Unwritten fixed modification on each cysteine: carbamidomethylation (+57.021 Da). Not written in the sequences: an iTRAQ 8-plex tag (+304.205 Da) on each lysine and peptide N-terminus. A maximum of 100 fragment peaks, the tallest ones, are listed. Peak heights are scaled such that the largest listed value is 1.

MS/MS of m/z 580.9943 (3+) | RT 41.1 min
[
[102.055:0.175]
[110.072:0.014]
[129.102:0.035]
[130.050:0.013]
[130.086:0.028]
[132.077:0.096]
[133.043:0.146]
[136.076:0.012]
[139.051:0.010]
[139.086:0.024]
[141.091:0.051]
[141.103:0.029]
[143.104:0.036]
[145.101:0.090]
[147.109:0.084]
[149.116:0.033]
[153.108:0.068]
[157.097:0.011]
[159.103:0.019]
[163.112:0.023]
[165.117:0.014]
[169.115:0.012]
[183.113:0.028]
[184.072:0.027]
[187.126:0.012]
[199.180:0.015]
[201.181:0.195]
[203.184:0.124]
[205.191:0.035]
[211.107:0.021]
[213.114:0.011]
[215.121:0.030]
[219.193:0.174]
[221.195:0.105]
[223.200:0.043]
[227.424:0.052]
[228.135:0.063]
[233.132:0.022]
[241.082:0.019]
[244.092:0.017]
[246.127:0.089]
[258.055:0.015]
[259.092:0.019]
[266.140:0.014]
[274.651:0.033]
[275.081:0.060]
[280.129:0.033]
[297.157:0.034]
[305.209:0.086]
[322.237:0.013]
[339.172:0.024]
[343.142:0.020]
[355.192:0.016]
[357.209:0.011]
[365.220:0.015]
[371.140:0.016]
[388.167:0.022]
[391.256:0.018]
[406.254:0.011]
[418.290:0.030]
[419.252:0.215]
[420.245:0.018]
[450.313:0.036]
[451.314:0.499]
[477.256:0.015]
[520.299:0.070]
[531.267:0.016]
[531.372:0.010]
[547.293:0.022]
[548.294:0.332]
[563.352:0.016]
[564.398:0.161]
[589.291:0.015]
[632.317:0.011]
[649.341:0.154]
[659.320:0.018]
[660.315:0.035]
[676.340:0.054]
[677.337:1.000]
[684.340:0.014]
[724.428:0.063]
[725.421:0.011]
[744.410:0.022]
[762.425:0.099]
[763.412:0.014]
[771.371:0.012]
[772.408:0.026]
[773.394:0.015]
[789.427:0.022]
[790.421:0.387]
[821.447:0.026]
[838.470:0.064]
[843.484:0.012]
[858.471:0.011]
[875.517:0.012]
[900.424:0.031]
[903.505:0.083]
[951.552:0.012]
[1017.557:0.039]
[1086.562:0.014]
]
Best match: NEEILNCLK [99%]
PTMs: only the fixed ones | Calculated monoisotopic mass: 1739.9701 Da | Precursor error: -5.2 ppm | Cleavages seen: 8 of 8 | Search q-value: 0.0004
Marked peaks:
- 102.06: E immonium
- 133.04: C(cam) immonium
- 228.14: LN internal
- 241.08: EE-H2O internal
- 259.09: EE internal
- 275.08: NC internal
- 305.21: whole tag
- 391.26: a1
- 419.25: b1
- 451.31: y1
- 520.30: a2
- 531.27: b2-NH3
- 548.29: b2
- 564.40: y2
- 649.34: a3
- 659.32: b3-H2O
- 660.32: b3-NH3
- 677.34: b3
- 724.43: y3
- 762.43: a4
- 772.41: b4-H2O
- 773.39: b4-NH3
- 790.42: b4
- 821.45: y4-NH3
- 838.47: y4
- 903.51: b5
- 951.55: y5

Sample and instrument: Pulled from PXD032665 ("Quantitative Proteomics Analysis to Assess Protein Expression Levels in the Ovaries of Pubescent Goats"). This sample is of Capra hircus origin. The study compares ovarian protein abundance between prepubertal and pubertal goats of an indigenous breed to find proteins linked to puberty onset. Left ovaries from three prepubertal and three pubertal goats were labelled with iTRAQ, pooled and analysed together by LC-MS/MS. Sample conditions: strain: Anhui white goat; material: ovary; itraq mix: prepubertal and pubertal ovaries. Digestion: trypsin. Run on Q Exactive HF.